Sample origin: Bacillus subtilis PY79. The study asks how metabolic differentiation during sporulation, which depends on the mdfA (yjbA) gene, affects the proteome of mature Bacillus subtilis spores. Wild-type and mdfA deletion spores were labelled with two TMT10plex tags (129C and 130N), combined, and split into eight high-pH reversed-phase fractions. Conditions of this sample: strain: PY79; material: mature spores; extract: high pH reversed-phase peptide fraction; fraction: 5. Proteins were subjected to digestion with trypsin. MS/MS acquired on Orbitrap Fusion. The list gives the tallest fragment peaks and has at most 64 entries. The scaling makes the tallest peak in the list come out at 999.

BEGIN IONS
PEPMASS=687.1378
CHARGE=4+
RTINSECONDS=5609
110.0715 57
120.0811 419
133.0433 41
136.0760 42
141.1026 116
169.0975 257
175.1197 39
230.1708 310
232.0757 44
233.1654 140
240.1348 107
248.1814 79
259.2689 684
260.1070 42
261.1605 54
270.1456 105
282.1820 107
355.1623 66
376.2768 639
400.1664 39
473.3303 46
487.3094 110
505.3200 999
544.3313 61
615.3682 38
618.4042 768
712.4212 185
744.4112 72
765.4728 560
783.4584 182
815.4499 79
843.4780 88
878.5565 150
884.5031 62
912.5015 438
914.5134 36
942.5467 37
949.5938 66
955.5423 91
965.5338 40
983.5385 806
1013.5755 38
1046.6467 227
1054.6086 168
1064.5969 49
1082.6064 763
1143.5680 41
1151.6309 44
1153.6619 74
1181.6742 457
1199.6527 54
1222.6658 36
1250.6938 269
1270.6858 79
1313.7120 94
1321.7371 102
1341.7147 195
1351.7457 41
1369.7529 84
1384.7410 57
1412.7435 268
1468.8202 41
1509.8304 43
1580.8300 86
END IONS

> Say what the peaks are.
376.28 y(1) | 505.32 y(2) | 618.40 y(3) | 765.47 y(4) | 878.56 y(5) | 949.59 y(6) | 1046.65 y(7) | 1199.65 b(10) | 1270.69 b(11) | 1369.75 b(12) | 1468.82 b(13) | 487.31 y(2)-H2O | 270.15 b(3)-H2O | 1351.75 b(12)-H2O | 240.13 int. PAA | 282.18 int. IPA | 355.16 int. PAAD | 400.17 int. C(+57.02)APA | 544.33 int. ADK(+229.16) | 615.37 int. AADK(+229.16) | 712.42 int. PAADK(+229.16) | 783.46 int. PAADK(+229.16)A | 120.08 Imm-F | 133.04 Imm-C(cam) | 230.17 whole tag

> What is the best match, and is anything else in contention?
SSIPAADK(+229.16)AEAVVC(+57.02)APALFLEK(+229.16) 99%

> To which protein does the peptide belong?
Triosephosphate isomerase (tpiA, P27876), residues 28 to 49.

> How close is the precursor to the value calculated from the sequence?
The mass error is +1.2 ppm, as the calculated m/z is 687.1370.